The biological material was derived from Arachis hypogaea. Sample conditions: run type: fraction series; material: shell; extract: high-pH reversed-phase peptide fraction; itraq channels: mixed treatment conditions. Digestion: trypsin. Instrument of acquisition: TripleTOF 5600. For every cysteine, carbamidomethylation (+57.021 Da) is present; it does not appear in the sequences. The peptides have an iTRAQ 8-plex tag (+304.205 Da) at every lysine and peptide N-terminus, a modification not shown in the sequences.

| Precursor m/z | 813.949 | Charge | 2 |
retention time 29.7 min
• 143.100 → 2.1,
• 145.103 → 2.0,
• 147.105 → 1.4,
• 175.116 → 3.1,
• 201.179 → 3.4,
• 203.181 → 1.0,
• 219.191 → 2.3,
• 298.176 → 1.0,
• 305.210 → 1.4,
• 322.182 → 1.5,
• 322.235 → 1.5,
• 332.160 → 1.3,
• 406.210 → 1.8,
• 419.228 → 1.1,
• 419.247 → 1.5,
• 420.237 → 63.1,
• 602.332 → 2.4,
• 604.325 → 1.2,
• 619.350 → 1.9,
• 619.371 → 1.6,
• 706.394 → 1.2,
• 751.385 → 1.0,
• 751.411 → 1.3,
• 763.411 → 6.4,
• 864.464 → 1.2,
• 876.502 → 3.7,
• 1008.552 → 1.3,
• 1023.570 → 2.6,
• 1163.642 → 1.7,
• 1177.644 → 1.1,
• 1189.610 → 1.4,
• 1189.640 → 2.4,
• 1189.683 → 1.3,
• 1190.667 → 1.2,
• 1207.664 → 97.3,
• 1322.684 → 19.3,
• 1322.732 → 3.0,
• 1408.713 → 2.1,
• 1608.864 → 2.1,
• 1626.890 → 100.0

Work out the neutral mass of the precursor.
1625.883 Da, i.e. (m/z − 1.00728) × 2.

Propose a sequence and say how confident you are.
DPSFIGSPVTFR, probability 99%

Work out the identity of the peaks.
  175.116 y1
  298.176 int(PVT)
  305.210 whole tag
  322.182 y2
  332.160 int(PSF)
  406.210 y3-NH3
  420.237 b1
  602.332 y5-NH3
  604.325 b3
  619.350 y5
  706.394 y6
  751.385 b4
  763.411 y7
  864.464 b5
  876.502 y8
  1023.570 y9
  1189.640 y11-H2O
  1207.664 y11

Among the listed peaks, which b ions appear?
b1, b3, b4 and b5.